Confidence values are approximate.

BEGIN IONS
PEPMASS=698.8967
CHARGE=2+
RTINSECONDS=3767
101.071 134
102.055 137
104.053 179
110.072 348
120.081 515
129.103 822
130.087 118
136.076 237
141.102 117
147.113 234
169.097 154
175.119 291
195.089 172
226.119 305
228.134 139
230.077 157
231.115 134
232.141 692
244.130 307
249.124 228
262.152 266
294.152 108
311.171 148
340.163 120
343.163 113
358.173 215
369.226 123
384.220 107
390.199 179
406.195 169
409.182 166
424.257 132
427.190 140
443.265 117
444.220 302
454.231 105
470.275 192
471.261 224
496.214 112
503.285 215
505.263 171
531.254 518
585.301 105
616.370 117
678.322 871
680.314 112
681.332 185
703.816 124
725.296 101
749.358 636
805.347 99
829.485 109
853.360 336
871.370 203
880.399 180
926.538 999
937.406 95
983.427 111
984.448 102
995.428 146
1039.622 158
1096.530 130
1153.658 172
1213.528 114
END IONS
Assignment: DKNLPNVIINEK - almost certain, 99%
Modifications: none
Error: +4.8 ppm
Cleavages seen: 8 of 11
Protein: U3 small nucleolar RNA-associated protein 14 homolog A (UTP14A, Q9BVJ6)
Protein positions: 661-672
Measured neutral mass: 1395.779 Da
Assigned peaks: {"y8": 926.538, "y1-H2O": 129.103, "b2": 244.130, "b2-H2O": 226.119, "y1": 147.113, "b4": 471.261, "b3": 358.173, "y4": 503.285, "y3": 390.199, "y10": 1153.658, "y9": 1039.622, "internal-PNV": 311.171, "immonium E": 102.055, "internal-LPNV": 424.257, "b3-H2O": 340.163, "y1-NH3": 130.087, "a4": 443.265, "y5": 616.370, "y7": 829.485, "b4-NH3": 454.231}

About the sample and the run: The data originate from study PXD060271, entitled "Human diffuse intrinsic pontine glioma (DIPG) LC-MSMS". The sample is from Homo sapiens. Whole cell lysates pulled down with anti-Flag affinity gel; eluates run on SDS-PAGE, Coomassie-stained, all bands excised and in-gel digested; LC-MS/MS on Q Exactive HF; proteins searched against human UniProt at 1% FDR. The protease used was trypsin. Fragment spectra were generated by HCD and measured on Q Exactive HF.